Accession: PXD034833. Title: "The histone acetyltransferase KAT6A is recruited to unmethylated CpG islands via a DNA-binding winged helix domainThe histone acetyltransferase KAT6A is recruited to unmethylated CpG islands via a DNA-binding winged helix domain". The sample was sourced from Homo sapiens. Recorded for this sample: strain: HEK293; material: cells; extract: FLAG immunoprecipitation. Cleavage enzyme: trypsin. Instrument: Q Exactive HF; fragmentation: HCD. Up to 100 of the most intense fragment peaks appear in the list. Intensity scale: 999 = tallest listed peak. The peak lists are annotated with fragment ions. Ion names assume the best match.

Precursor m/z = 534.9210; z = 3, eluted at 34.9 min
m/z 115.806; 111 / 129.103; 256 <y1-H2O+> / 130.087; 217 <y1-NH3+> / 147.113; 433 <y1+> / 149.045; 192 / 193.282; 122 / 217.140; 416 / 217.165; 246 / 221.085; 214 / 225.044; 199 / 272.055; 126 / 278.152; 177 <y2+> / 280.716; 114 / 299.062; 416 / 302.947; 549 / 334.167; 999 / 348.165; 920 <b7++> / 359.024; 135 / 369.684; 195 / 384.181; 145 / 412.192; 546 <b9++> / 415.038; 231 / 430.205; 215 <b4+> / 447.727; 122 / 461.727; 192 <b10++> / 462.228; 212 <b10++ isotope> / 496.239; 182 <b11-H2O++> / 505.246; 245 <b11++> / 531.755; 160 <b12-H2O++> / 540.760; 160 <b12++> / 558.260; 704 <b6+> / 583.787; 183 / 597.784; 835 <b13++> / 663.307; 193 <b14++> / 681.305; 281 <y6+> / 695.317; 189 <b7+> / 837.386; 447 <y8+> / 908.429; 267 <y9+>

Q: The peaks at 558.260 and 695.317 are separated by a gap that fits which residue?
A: The gap is 137.057, which matches histidine (H), residue mass 137.059.

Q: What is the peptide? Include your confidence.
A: SRADAGHAGVSANMMK - 99%

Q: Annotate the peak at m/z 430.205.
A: m/z 430.205 is labelled b4+, which refers to the first 4 residues (SRAD), charge 1+.